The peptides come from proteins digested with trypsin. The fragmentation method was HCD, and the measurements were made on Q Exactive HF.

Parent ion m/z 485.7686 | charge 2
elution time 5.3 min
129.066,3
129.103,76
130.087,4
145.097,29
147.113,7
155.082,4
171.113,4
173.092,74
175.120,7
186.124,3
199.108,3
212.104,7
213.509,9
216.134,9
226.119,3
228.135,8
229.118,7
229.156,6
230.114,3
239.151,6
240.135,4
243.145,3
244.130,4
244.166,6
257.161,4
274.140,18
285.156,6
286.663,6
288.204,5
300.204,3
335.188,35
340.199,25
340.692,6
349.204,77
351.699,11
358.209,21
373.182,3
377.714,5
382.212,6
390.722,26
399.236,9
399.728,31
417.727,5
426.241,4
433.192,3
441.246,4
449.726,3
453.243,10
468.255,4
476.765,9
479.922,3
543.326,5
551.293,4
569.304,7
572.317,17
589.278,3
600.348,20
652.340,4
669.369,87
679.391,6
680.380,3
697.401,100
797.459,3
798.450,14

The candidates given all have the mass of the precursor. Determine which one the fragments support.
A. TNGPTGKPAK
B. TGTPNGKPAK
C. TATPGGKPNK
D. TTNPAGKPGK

Candidate C.

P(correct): 99%
Peaks accounted for: 129.103 = y(1)-H2O | 130.087 = y(1)-NH3 | 145.097 = a(2) | 147.113 = y(1) | 155.082 = b(2)-H2O | 171.113 = int. TP-CO | 173.092 = b(2) | 186.124 = int. GK | 199.108 = int. TP | 212.104 = int. PN | 243.145 = y(2)-H2O | 244.130 = y(2)-NH3 | 274.140 = b(3) | 340.199 = y(3)-H2O | 340.692 = y(7)-NH3++ | 349.204 = y(7)++ | 358.209 = y(3) | 390.722 = y(8)-H2O++ | 399.728 = y(8)++ | 426.241 = y(9)-H2O++ | 476.765 = prec-H2O++ | 543.326 = y(5) | 551.293 = int. PGGKPN | 600.348 = y(6) | 680.380 = y(7)-NH3 | 697.401 = y(7) | 798.450 = y(8)